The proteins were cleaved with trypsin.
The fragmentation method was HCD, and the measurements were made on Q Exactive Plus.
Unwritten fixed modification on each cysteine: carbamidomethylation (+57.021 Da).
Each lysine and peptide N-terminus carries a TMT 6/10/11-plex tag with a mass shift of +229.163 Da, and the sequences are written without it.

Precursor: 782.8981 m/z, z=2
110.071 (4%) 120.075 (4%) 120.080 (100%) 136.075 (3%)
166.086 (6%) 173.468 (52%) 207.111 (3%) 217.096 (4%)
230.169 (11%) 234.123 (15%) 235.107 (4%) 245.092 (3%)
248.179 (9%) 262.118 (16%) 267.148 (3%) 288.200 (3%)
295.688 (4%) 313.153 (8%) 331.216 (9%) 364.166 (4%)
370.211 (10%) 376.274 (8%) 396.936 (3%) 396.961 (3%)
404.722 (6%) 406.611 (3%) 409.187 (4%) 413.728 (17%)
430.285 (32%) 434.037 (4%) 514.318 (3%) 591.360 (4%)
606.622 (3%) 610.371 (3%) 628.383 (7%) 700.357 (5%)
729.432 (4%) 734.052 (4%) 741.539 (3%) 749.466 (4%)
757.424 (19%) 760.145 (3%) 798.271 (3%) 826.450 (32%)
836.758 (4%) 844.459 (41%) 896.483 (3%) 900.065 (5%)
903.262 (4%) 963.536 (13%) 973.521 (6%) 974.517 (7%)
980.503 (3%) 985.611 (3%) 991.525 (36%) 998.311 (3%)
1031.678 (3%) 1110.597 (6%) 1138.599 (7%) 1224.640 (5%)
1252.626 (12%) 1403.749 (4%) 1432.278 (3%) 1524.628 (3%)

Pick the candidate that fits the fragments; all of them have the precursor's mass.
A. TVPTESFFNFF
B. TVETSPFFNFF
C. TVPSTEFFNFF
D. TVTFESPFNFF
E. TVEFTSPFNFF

TVPTESFFNFF (A).

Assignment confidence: almost certain, 99%
Marked peaks: [(166.086, "y1"), (313.153, "y2"), (331.216, "b1"), (430.285, "b2"), (628.383, "b4"), (757.424, "b5"), (844.459, "b6"), (991.525, "b7"), (1138.599, "b8"), (1252.626, "b9"), (409.187, "y3-H2O"), (610.371, "b4-H2O"), (826.450, "b6-H2O"), (973.521, "b7-H2O"), (729.432, "a5"), (963.536, "a7"), (1110.597, "a8"), (1224.640, "a9"), (207.111, "internal SF-CO"), (217.096, "internal SF-H2O"), (234.123, "internal FN-CO"), (235.107, "internal SF"), (262.118, "internal FN"), (120.080, "Imm-F"), (230.169, "intact tag"), (974.517, "b7-H2O isotope")]